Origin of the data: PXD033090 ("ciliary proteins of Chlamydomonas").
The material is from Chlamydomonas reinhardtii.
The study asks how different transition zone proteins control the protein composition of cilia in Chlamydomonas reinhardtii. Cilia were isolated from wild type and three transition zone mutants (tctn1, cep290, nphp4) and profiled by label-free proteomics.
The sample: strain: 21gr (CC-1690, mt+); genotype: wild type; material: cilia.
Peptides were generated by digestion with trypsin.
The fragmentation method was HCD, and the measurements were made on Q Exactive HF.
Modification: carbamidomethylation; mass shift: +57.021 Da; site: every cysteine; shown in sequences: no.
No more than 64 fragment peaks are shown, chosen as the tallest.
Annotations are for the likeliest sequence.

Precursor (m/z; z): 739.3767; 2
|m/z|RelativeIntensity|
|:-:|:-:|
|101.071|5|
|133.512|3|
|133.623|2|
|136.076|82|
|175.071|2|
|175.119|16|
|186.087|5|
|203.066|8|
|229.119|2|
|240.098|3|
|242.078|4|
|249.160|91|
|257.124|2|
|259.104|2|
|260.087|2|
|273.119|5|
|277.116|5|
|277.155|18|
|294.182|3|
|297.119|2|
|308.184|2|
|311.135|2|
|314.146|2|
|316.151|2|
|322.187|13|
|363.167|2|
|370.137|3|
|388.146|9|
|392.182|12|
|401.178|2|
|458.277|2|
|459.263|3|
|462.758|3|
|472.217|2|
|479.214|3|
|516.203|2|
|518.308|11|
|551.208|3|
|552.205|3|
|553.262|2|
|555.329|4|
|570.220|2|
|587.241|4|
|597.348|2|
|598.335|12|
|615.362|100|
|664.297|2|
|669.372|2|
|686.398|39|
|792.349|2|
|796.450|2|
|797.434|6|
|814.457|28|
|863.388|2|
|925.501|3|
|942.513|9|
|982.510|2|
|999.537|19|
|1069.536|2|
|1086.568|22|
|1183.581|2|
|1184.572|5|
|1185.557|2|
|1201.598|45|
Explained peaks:
m/z 175.119: y1
m/z 322.187: y2
m/z 518.308: y4
m/z 615.362: y5
m/z 686.398: y6
m/z 814.457: y7
m/z 942.513: y8
m/z 999.537: y9
m/z 1086.568: y10
m/z 1201.598: y11
m/z 277.155: b2
m/z 392.182: b3
m/z 479.214: b4
m/z 664.297: b6
m/z 792.349: b7
m/z 863.388: b8
m/z 598.335: y5-NH3
m/z 669.372: y6-NH3
m/z 797.434: y7-NH3
m/z 982.510: y9-NH3
m/z 1069.536: y10-NH3
m/z 1183.581: y11-H2O
m/z 1184.572: y11-NH3
m/z 249.160: a2
m/z 175.071: int DS-CO
m/z 186.087: int GQ
m/z 203.066: int DS
m/z 229.119: int ID
m/z 242.078: int DSG-H2O
m/z 257.124: int QQ
m/z 260.087: int DSG
m/z 273.119: int SGQ
m/z 294.182: int PPV
m/z 314.146: int GQQ
m/z 316.151: int IDS
m/z 388.146: int DSGQ
m/z 401.178: int SGQQ
m/z 101.071: imm(Q)
m/z 136.076: imm(Y)
Best hit: YIDSGQQAPPVFR (high)
PTMs: none
Formula: C67H100N18O20
Calculated mass: 1476.7361 Da
Error: +1.8 ppm
Cleavages seen: 10 of 12
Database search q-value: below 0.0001
Neutral mass: 1476.739 Da
Order not shown by the fragments: Y1-I2, P10-V11